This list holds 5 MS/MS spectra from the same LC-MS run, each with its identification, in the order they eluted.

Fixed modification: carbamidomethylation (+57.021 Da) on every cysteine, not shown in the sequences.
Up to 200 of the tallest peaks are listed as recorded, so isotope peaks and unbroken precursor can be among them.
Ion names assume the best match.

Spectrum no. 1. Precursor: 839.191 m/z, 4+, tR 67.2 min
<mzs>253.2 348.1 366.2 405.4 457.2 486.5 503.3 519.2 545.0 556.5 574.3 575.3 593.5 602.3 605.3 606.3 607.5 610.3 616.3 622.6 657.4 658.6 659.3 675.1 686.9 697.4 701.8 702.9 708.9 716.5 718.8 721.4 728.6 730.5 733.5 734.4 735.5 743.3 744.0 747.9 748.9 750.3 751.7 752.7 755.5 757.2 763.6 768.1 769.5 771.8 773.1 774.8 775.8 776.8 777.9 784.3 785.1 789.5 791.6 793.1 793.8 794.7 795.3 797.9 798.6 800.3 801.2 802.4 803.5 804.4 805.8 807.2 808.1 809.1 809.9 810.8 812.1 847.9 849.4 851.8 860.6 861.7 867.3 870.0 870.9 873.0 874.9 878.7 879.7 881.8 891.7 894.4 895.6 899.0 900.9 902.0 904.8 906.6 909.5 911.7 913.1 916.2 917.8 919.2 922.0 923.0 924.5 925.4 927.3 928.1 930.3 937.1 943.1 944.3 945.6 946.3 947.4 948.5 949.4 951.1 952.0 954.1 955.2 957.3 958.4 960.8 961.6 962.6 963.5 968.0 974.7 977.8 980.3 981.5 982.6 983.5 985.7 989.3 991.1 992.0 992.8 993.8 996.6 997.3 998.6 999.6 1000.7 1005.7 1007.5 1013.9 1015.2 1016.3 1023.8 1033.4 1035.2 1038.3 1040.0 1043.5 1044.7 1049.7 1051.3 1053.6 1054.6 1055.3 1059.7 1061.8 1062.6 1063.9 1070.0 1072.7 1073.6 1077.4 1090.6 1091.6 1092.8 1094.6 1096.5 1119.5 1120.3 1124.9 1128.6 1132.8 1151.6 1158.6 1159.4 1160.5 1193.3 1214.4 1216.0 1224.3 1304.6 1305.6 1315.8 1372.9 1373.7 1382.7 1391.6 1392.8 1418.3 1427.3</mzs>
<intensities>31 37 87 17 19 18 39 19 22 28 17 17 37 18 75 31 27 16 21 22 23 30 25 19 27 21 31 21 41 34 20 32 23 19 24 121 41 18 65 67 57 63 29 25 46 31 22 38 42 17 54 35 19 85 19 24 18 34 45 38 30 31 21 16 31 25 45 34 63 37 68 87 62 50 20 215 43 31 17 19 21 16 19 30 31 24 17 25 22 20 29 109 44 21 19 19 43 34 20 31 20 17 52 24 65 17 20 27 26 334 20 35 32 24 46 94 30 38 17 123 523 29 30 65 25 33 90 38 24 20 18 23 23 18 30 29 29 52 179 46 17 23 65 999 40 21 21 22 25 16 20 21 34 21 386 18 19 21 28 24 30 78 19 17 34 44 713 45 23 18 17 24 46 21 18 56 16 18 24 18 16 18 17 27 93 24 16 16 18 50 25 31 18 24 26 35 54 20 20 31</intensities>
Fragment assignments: 605.3 is y(5), 734.4 is y(6) +E, 961.6 is y(8) +NI, 1090.6 is y(9) +E, 1159.4 is y(21)++, 997.3 is y(27)+++, 366.2 is b(3) +DHL, 503.3 is b(4) +H, 909.5 is b(8), 1094.6 is b(10) +QG, 946.3 is b(26)+++, 991.1 is y(27)-H2O+++ or b(18)++, 606.3 is y(5) isotope, 735.5 is y(6) isotope, 962.6 is y(8) isotope, 1091.6 is y(9) isotope
Top hit: DHLHATAYQGHPLGRTILGPKENIESLTRE - 0.99
PTMs: none; Formula: C146H233N45O46; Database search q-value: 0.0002; Measured neutral mass: 3352.735 Da

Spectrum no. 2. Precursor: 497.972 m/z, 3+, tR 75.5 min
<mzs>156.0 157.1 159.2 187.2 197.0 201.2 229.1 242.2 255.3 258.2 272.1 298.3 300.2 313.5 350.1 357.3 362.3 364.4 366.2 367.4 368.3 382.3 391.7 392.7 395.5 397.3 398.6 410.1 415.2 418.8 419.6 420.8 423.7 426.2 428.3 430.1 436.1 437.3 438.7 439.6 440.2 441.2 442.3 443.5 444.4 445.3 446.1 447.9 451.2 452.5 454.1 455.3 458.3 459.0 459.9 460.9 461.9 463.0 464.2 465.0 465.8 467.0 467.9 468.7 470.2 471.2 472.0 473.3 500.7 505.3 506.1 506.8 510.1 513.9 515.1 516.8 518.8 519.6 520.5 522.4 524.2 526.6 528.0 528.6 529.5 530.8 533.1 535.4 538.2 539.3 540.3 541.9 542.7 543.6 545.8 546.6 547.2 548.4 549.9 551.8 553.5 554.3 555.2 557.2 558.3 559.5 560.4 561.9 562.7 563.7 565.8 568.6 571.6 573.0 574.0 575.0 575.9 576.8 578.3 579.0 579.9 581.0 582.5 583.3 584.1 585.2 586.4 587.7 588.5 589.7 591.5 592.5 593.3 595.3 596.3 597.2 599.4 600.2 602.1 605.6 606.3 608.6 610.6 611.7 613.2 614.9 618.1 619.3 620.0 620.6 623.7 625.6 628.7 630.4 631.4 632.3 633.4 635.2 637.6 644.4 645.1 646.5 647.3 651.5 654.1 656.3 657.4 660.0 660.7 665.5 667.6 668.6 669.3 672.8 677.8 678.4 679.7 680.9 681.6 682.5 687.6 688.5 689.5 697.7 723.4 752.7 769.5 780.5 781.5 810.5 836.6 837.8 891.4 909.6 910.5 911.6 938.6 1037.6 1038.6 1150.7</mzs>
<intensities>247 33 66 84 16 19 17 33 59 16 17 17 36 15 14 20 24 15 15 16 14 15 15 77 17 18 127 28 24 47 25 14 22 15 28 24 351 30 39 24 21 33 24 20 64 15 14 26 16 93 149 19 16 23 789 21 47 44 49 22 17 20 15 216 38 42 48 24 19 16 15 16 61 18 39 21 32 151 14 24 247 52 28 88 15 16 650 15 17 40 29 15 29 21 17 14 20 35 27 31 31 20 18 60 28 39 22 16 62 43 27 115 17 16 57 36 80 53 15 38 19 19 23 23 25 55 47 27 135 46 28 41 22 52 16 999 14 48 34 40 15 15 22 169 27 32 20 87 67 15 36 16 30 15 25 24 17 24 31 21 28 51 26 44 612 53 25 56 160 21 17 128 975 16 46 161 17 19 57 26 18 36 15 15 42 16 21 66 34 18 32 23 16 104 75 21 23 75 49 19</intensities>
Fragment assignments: 156.0 is y(1) +H, 595.3 is y(5), 723.4 is y(6) +K, 836.6 is y(7) +L, 468.7 is y(8)++ +V, 533.1 is y(9)++ +E, 597.2 is y(10)++ +K, 398.6 is y(10)+++, 436.1 is y(11)+++ +L, 459.9 is y(12)+++ +A, 187.2 is b(2) +DA, 300.2 is b(3) +L, 428.3 is b(4) +K, 557.2 is b(5) +E, 656.3 is b(6) +V, 769.5 is b(7) +L, 619.3 is b(11)++, 669.3 is b(12)++ +V, 524.2 is y(9)-H2O++ or y(9)-NH3++, 558.3 is b(5) isotope, 596.3 is y(5) isotope, 657.4 is b(6) isotope
Top hit: DALKEVLKRALVH - 0.99
PTMs: none; Formula: C67H118N20O18; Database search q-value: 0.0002; Measured neutral mass: 1490.894 Da

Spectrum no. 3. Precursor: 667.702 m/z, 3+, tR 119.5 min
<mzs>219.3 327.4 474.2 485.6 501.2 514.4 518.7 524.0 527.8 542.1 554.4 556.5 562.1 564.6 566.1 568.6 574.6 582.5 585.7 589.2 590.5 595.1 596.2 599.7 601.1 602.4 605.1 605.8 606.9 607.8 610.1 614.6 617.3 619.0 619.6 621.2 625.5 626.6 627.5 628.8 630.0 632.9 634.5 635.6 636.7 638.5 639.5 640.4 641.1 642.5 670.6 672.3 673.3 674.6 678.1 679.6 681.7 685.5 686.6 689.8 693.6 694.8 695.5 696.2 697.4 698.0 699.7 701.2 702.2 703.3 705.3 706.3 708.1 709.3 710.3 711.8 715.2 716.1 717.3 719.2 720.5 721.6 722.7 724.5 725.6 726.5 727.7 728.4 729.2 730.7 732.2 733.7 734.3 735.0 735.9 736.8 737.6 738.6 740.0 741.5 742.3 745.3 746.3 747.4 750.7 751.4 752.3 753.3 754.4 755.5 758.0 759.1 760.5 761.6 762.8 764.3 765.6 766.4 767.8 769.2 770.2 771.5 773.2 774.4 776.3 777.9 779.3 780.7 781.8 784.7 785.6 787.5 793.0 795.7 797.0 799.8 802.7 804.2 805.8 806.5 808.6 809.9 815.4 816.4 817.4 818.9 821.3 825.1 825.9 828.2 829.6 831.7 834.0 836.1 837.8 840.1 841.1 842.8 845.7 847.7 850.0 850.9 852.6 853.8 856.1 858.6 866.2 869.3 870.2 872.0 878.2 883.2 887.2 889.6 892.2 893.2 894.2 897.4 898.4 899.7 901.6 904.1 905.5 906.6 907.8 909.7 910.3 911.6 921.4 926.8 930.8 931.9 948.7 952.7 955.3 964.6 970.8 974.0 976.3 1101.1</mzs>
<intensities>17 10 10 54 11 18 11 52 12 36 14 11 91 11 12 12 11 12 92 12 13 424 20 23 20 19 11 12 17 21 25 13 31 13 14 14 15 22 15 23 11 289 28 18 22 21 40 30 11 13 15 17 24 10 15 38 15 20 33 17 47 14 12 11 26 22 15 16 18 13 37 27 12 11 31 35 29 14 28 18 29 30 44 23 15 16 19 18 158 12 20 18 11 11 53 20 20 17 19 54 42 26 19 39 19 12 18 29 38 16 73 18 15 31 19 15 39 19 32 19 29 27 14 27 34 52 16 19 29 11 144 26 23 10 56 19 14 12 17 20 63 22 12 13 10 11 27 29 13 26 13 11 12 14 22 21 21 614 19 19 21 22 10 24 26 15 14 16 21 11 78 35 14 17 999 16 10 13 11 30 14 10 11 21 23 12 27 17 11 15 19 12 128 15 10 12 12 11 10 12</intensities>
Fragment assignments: 729.2 is b(12)++, 785.6 is b(13)++ +I, 842.8 is b(14)++ +N, 892.2 is b(15)++ +V, 595.1 is b(15)+++, 948.7 is b(16)++ +L, 632.9 is b(16)+++, 585.7 is y(15)-H2O+++, 562.1 is b(5) or b(14)+++
Top hit: DIYVARHNIFNLINVLS - 0.95
PTMs: none; Formula: C92H145N25O25; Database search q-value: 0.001; Measured neutral mass: 2000.084 Da

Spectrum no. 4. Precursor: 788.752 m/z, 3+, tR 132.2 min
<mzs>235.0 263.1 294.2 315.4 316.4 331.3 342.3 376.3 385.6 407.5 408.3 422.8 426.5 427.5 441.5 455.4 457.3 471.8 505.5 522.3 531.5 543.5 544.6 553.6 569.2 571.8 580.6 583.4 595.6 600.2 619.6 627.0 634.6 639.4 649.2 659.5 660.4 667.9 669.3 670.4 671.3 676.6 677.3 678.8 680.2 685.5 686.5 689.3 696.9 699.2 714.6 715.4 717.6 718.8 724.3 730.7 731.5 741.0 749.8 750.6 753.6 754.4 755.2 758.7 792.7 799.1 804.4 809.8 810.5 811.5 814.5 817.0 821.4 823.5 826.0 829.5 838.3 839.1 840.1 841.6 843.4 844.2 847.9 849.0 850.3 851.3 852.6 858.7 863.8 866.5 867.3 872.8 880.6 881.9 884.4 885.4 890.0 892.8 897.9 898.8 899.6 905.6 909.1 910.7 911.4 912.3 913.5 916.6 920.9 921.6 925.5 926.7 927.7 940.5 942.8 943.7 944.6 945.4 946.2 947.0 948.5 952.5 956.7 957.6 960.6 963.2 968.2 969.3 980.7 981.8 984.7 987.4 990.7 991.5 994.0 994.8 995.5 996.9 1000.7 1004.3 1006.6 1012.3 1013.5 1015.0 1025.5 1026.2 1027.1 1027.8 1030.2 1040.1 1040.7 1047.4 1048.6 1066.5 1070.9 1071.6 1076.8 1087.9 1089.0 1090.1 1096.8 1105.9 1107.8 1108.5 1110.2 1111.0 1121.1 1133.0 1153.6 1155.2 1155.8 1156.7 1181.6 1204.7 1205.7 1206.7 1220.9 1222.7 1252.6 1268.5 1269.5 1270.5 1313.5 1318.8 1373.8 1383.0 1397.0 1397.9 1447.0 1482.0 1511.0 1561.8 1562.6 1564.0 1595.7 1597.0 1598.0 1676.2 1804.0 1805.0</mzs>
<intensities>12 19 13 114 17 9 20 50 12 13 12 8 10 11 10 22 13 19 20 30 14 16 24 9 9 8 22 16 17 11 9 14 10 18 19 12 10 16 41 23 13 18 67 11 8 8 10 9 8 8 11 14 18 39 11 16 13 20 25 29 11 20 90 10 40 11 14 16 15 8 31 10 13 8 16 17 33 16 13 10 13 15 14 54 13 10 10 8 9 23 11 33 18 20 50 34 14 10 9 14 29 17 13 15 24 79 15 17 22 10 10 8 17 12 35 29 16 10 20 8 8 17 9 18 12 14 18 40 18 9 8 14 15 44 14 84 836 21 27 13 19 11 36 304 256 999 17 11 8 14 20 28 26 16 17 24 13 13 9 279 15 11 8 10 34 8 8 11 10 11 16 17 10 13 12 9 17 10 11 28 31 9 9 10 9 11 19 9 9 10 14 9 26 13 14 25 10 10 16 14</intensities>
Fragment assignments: 315.4 is y(3) +KPA, 884.4 is y(8), 1047.4 is y(9) +Y, 995.5 is y(18)++, 376.3 is b(3) +DFI, 669.3 is b(6) +PPV, 741.0 is b(13)++, 911.4 is b(16)++ +DPE, 1025.5 is b(18)++ +DI, 1090.1 is b(19)++ +K, 866.5 is y(8)-H2O, 670.4 is b(6) isotope, 867.3 is y(8)-H2O isotope, 885.4 is y(8) isotope
Top hit: DFIPPVLPPVEIYDPEDIKPA - 0.90
PTMs: none; Formula: C113H170N22O33; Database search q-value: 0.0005; Measured neutral mass: 2363.234 Da

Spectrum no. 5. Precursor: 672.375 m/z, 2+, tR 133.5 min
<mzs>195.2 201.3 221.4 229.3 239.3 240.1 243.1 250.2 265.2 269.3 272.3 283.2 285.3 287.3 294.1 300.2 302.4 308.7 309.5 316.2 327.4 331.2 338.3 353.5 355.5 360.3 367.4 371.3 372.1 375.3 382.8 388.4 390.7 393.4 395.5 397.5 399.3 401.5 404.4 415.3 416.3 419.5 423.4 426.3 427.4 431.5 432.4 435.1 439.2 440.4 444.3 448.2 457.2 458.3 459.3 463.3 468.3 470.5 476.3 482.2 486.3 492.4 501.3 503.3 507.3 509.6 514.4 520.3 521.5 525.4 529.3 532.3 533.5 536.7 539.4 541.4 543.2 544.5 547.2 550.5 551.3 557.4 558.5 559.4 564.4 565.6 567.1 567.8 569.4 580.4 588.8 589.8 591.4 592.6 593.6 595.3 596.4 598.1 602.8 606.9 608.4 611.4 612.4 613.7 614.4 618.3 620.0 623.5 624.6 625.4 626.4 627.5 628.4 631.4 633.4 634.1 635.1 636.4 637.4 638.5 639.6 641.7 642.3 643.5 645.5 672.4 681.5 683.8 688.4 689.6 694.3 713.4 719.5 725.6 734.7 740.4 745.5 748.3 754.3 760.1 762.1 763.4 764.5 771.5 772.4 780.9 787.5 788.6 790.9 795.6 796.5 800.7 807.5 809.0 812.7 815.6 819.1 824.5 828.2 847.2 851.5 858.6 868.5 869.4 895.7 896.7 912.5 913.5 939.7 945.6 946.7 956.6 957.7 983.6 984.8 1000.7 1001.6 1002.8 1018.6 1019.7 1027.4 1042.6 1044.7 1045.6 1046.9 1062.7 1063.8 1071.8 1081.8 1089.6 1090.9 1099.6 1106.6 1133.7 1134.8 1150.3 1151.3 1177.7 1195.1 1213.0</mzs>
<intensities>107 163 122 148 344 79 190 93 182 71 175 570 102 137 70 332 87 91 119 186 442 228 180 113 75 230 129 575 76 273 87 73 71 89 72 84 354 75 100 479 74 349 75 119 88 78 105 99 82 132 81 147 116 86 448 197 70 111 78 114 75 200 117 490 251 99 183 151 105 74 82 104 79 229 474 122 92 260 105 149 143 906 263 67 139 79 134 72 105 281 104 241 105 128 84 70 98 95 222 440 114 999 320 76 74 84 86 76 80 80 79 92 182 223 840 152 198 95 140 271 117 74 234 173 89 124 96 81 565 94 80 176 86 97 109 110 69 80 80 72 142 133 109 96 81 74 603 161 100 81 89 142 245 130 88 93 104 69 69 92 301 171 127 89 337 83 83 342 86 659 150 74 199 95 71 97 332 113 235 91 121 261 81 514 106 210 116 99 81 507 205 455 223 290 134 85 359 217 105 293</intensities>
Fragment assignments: 631.4 is y(6), 688.4 is y(7) +G, 787.5 is y(8) +V, 858.6 is y(9) +A, 945.6 is y(10) +S, 1044.7 is y(11) +V, 229.3 is b(2) +DI, 300.2 is b(3) +A, 399.3 is b(4) +V, 486.3 is b(5) +S, 557.4 is b(6) +A, 713.4 is b(8) +VG, 913.5 is b(10) +SI, 1042.6 is b(11) +E, 1099.6 is b(12) +G, 614.4 is y(6)-NH3, 468.3 is b(5)-H2O, 539.4 is b(6)-H2O, 371.3 is a(4), 529.3 is a(6), 558.5 is b(6) isotope, 689.6 is y(7) isotope, 788.6 is y(8) isotope, 946.7 is y(10) isotope
Top hit: DIAVSAVGSIEGLL - 0.99
PTMs: none; Formula: C59H102N14O21; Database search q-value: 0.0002; Measured neutral mass: 1342.735 Da

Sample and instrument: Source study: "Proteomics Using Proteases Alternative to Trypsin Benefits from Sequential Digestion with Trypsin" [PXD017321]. The analysed material came from Schizosaccharomyces pombe OY26. Cells lysed in RIPA with protease inhibitors, short in-gel run on 4-12% Bis-Tris gel, reduction/alkylation, in-gel digestion (AspN or GluC, 16 h), C18 StageTip desalting; nanoLC C18 110 min gradient, Orbitrap Elite, top-20 CID in ion trap. Proteolysis was carried out with Asp-N. Measured on LTQ Orbitrap Elite (CID). Fragments were measured at unit resolution, so match them within 0.5 m/z.